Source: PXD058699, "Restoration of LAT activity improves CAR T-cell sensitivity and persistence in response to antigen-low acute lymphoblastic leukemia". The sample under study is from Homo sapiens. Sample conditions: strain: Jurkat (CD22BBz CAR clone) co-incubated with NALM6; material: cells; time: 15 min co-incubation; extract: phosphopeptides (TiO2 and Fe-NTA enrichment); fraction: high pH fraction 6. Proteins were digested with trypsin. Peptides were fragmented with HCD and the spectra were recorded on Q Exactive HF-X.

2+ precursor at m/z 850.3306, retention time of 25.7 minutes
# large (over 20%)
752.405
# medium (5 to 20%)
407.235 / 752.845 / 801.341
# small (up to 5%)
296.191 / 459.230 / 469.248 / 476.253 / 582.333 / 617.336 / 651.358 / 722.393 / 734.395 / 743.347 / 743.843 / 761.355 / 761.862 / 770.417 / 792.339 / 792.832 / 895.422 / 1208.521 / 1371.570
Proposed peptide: K[Label:2H(4)]YES[Phospho]DEDS[Phospho]LGSSGR[Label:13C(6)] - 0.85
PTMs: a SILAC label on K1, phosphorylation on S4, phosphorylation on S8 and a heavy SILAC label on R14; Precursor mass error: +2.7 ppm; From protein: Eukaryotic elongation factor 2 kinase (EEF2K, O00418); Residues: 467-480; Precursor neutral mass: 1698.647 Da
Peak annotations: 469.248 -> y5, 582.333 -> y6, 296.191 -> b2, 651.358 -> y7-H3PO4, 895.422 -> y9-H3PO4, 801.341 -> parent-H3PO4²⁺